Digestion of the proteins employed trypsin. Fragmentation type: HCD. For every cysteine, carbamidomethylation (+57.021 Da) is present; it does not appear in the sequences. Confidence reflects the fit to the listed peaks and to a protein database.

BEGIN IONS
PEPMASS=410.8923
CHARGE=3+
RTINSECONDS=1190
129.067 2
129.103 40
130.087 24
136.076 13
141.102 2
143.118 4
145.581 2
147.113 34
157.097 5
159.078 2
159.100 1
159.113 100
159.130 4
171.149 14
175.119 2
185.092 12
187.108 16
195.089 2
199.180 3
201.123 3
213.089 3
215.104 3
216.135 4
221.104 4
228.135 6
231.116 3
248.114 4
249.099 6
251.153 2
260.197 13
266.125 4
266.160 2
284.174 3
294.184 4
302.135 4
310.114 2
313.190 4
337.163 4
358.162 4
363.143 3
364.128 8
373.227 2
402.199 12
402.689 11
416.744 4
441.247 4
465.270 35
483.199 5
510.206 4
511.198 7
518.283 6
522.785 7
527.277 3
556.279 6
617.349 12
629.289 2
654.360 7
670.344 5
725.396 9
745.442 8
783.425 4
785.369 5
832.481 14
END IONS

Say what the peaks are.
147.113: y1; 260.197: y2; 518.283: y4; 617.349: y5; 745.442: y6; 373.227: y6++; 832.481: y7; 416.744: y7++; 465.270: y8++; 522.785: y9++; 187.108: b2; 302.135: b3; 129.103: y1-H2O; 130.087: y1-NH3; 159.113: a2; 157.097: PS-CO internal; 185.092: PS internal; 213.089: DP internal; 215.104: VD internal; 216.135: SK internal; 313.190: PSK internal; 358.162: VEE internal; 670.344: PSKVEE internal

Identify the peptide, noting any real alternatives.
SVDPSKVEEIK - firm

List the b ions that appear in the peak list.
b2 and b3.